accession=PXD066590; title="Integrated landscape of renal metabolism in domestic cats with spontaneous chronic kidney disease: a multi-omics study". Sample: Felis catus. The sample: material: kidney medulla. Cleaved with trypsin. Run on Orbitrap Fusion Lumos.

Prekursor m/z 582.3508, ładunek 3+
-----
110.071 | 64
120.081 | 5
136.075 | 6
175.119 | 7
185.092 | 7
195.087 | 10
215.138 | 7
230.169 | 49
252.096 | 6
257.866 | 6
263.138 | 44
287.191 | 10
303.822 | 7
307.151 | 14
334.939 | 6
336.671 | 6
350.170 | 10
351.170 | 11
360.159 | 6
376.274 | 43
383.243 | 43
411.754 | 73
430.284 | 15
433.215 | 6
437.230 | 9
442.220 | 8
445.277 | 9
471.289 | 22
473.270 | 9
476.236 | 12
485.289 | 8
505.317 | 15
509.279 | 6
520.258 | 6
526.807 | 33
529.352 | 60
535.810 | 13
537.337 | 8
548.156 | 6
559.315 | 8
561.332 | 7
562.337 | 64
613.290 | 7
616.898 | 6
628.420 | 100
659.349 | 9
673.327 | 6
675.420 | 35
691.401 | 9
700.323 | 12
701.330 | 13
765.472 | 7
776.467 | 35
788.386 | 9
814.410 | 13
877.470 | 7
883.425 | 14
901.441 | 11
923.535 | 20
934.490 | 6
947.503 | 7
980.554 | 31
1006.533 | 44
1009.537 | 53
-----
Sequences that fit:
1) [TMT6plex]-TVVVHGFTLGEK[TMT6plex] (0.99)
Mods: a TMT 6/10/11-plex tag on the N-terminus and a TMT 6/10/11-plex tag on K12
Molecular formula: C75[13C]8H135N17[15N]2O21
Intensity explained: 61%
Cleavages seen: 10 of 11
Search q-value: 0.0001
Protein: isoleucine--tRNA ligase (IARS2, A0ABI7W322)
Protein positions: 677-688
Neutral mass: 1744.031 Da
Residues whose order the peaks leave open: T1-V2
Peak identities: immonium H (110.071); immonium F (120.081); internal HG (195.087); internal TL (215.138); intact tag (230.169); y1 (376.274); b5++ (383.243); b6++ (411.754); b2 (430.284); b7++ (485.289); y2 (505.317); b8-H2O++ (526.807); b3 (529.352); b8++ (535.810); y8++ (559.315); y3 (562.337); b4 (628.420); y4 (675.420); b5 (765.472); y5 (776.467); y6 (923.535); y7 (980.554)